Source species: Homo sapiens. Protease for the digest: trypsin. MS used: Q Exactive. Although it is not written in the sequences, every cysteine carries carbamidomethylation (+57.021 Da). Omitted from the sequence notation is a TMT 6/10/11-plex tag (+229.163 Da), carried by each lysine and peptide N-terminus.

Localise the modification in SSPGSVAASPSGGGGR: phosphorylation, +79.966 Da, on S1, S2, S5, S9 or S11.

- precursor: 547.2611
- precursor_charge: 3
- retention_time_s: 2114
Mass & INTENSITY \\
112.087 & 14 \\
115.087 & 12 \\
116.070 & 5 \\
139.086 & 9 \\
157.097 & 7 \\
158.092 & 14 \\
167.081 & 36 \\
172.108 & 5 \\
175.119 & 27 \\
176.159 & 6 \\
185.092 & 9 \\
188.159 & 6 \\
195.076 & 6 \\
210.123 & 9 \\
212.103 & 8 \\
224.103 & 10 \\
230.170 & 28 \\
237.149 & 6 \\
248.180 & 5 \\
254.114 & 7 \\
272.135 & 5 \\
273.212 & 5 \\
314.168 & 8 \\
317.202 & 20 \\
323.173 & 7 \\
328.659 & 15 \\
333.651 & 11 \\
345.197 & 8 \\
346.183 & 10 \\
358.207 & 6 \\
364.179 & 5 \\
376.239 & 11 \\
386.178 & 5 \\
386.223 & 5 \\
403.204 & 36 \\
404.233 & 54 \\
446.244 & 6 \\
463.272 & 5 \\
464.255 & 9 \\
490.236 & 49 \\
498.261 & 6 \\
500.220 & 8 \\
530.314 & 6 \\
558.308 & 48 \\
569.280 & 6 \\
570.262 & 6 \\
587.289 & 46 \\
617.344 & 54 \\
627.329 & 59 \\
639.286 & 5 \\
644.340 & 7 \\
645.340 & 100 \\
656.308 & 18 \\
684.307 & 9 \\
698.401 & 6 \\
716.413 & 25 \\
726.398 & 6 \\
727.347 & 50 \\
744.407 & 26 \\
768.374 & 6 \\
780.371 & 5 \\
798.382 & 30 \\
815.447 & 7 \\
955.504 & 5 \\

Result: site S9, SSPGSVAAS[+79.9663]PSGGGGR. Looking at y6 at 490.236 and y7 at 587.289, the match is with S9, not with S11. Checked against b5 at 645.340, b6 at 744.407 and b7 at 815.447: S9 fits, no fit for S5. Supporting ion data: b2 at 404.233, b4 at 558.308 and b5 at 645.340. Fit: S9, not S2.

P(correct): 0.99
Assignments:
- b5, 645.340
- b5-H2O, 627.329
- a5, 617.344
- b2, 404.233
- y9-H3PO4, 727.347
- y6, 490.236
- b4, 558.308
- y7, 587.289
- internal SP-H2O, 167.081
- y5, 403.204
- y10-H3PO4, 798.382
- cleaved tag, 230.170
- y1, 175.119
- b6, 744.407
- a6, 716.413
- b1, 317.202
- y8-H3PO4, 656.308
- y8-H3PO4^2+, 328.659
- imm(R-NH3), 112.087
- y1-NH3, 158.092
- a2, 376.239
- y4, 346.183
- internal SP, 185.092
- b7, 815.447
- internal SP-CO, 157.097
- b6-H2O, 726.398
- a4, 530.314
- y7-NH3, 570.262
- y7-H2O, 569.280
- b2-H2O, 386.223
- y3-NH3, 272.135
- y9-H3PO4^2+, 364.179
- b9-H3PO4, 955.504
- y5-NH3, 386.178